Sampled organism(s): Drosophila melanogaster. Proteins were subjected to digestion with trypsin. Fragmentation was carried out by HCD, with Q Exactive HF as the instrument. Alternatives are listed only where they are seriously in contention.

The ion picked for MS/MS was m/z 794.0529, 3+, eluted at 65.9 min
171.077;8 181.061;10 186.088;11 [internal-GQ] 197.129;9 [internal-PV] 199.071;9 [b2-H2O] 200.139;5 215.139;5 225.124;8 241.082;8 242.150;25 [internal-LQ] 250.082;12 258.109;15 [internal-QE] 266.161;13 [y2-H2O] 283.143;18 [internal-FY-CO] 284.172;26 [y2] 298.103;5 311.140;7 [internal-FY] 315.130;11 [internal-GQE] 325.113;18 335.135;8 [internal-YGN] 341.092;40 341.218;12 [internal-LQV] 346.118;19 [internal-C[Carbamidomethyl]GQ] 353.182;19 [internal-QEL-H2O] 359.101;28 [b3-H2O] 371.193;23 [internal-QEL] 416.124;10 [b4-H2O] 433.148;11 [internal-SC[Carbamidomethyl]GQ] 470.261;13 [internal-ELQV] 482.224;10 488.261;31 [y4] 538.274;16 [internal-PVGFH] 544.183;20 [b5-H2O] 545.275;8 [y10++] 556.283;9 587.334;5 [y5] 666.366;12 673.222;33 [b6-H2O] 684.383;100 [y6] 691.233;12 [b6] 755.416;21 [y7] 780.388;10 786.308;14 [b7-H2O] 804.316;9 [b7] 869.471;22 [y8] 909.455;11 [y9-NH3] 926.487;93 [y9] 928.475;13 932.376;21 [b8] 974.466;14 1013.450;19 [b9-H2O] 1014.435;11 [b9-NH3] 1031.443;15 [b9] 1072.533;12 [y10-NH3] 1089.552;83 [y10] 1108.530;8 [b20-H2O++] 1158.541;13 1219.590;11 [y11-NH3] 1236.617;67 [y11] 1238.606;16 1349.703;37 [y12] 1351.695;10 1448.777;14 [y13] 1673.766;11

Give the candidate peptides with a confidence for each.
ESC[Carbamidomethyl]GQELQVLFYGNAPVGFHK (0.99)